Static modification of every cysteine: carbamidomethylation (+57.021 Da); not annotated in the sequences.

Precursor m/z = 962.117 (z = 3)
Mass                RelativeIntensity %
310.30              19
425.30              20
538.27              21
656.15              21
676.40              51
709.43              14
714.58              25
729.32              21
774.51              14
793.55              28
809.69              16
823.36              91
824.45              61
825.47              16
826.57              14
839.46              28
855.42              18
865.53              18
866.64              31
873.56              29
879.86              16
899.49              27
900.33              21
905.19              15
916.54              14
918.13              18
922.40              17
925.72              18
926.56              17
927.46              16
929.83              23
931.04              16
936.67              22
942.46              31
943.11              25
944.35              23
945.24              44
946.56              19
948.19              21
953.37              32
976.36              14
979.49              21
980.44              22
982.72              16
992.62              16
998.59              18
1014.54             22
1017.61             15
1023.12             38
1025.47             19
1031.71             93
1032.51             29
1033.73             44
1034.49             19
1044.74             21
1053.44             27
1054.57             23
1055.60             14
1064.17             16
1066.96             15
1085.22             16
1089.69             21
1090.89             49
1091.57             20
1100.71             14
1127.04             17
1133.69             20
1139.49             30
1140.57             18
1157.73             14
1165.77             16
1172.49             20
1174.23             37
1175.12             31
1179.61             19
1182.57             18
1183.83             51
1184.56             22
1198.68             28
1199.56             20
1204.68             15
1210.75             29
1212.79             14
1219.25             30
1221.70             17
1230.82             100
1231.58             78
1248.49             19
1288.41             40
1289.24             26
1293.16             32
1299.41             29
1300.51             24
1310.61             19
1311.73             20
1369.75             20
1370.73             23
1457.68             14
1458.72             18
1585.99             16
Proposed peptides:
- SLNFLNHVQEQFQCCGVN[Deamidated]GIIDYK: 0.80
Observed mass: 2883.329 Da
Marked peaks: 310.30: y2, 425.30: y3, 538.27: y4, 823.36: y7, 922.40: y8, 979.49: y9, 1139.49: y10, 1299.41: y11, 714.58: y12++, 916.54: y15++, 980.44: y16++, 1053.44: b9, 1182.57: b10, 1310.61: b11, 1457.68: b12, 729.32: b12++, 793.55: b13++, 873.56: b14++, 953.37: b15++, 1031.71: b17++, 1174.23: b20++, 1230.82: b21++, 1288.41: b22++, 1369.75: b23++, 1221.70: b21-H2O++, 824.45: y7 iso1, 1054.57: b9 iso1, 1140.57: y10 iso1, 1300.51: y11 iso1

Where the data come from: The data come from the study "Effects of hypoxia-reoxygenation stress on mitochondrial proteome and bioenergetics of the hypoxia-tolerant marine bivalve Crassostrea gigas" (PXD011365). The sample comes from Magallana gigas. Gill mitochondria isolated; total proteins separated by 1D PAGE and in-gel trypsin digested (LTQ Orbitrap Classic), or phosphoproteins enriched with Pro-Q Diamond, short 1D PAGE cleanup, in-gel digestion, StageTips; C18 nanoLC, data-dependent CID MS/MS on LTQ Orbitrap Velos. Recorded for this sample: material: gill mitochondria; extract: phosphoprotein-enriched mitochondrial proteins. The protease here was trypsin. The fragment scans are low resolution (about ±0.5 m/z).